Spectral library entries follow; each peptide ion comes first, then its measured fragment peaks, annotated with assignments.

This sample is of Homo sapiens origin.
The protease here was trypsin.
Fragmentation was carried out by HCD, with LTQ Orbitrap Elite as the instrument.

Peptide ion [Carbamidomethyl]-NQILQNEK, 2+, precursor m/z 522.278
```
631.341	100 (y5),
127.050	93,
189.098	91,
144.077	66 (a1),
390.198	63 (y3),
518.257	48 (y4),
300.130	45 (b2),
129.102	39 (y1-H2O),
501.231	38 (y4-NH3),
744.426	37 (y6),
101.071	33 (imm(Q)),
241.093	32,
283.104	30 (b2-NH3),
172.072	28 (b1),
147.113	27 (y1),
242.150	24 (int. QI),
500.248	22 (y4-H2O),
255.109	20,
258.145	20 (y2-H2O),
280.130	20,
276.156	18 (y2),
226.082	18 (int. NE-H2O),
209.056	18,
102.055	17 (imm(E)),
373.173	17 (y3-NH3),
224.067	16,
130.086	16 (y1-NH3),
196.072	14,
277.119	13,
356.193	13 (int. LQN),
181.060	12,
309.156	12,
243.109	11 (int. QN),
372.152	10 (int. QNE),
355.161	10,
855.458	10 (y7-NH3),
272.135	9 (a2),
131.118	9,
244.093	9 (int. NE),
337.151	8,
368.193	8,
354.177	8,
214.155	8 (int. QI-CO),
484.203	8,
365.220	8,
613.327	8 (y5-H2O),
596.304	7,
199.181	7,
322.140	7,
355.234	7 (int. QIL),
197.129	7,
727.402	7 (y6-NH3),
238.082	7,
294.145	7,
351.167	7,
240.134	7,
641.323	6,
145.060	6,
252.134	6,
413.215	6 (b3),
264.135	6,
276.769	6,
136.039	6,
483.219	6
```
Match probability: 0.90

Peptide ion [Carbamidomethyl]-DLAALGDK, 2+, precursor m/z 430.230
```
258.145	100 (a2),
319.162	55 (y3),
574.320	53 (y6),
127.050	37,
432.246	29 (y4),
503.283	27 (y5),
213.124	26,
145.061	24 (a1),
147.113	19 (y1),
262.140	18 (y2),
129.102	17 (y1-H2O),
286.140	16 (b2),
130.087	13 (y1-NH3),
185.128	13 (int. LA),
101.071	11,
140.144	10,
157.134	9 (int. LA-CO),
175.119	8,
256.165	8 (int. LAA),
745.452	8,
241.119	7,
718.689	6,
357.178	6 (b3),
687.404	6 (y7),
143.082	6 (int. AA),
198.124	5,
115.087	5 (int. AA-CO),
136.076	5,
605.562	5,
173.056	5 (b1),
102.055	5,
580.311	5 (b6-H2O),
240.136	5,
717.690	4,
244.130	4 (y2-H2O),
301.151	4 (y3-H2O),
124.112	4,
744.447	4,
195.113	3,
158.093	3,
266.150	3,
313.188	3 (int. AALG),
230.151	3,
253.167	3,
242.150	3 (int. ALG),
226.119	3,
368.660	3,
126.547	2
```
Match probability: 0.85
Runners-up: D[Carbamidomethyl]LAALGDK	0.05

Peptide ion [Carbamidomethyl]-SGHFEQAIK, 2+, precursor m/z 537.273
```
110.071	100 (imm(H)),
130.086	76 (y1-NH3),
147.113	76 (y1),
129.102	46 (y1-H2O),
339.142	42 (b3),
743.312	32 (b6),
615.252	31 (b5),
117.066	29 (a1),
260.197	27 (y2),
735.402	24 (y6),
814.348	23 (b7),
101.071	22 (imm(Q)),
156.077	21,
486.211	19 (b4),
613.271	17,
405.177	13 (int. FEQ),
167.092	13 (int. GH-CO),
698.289	12,
872.461	12 (y7),
322.115	12,
294.119	11,
476.214	11 (int. FEQA),
195.087	10 (int. GH),
632.279	10,
331.234	10 (y3),
184.071	10 (b2-H2O),
458.212	10 (a4),
570.229	9,
311.146	9 (a3),
588.336	9 (y5),
715.319	9 (a6),
120.081	9 (imm(F)),
542.237	9 (int. HFEQ),
929.484	8 (y8),
157.133	7,
130.093	7,
174.087	7 (a2),
258.108	7 (int. EQ),
102.055	7 (imm(E)),
285.134	7 (int. HF),
223.083	7,
646.892	7,
110.077	7,
200.104	6 (int. QA),
889.819	6,
670.292	6,
559.561	5,
135.951	4,
101.096	4
```
Match probability: 0.90

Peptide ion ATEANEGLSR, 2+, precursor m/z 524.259
```
746.382	100 (y7),
145.097	71 (a2),
432.259	61 (y4),
102.055	60 (imm(E)),
173.093	57 (b2),
875.428	56 (y8),
675.345	55 (y6),
100.076	50,
284.125	47 (b3-H2O),
155.082	46 (b2-H2O),
561.303	35 (y5),
231.099	29 (int. TE),
203.104	27 (int. TE-CO),
175.119	26 (y1),
213.087	25 (int. TE-H2O),
547.512	24,
262.153	20 (y2),
410.717	20,
505.430	20,
164.783	18
```
Match probability: 0.99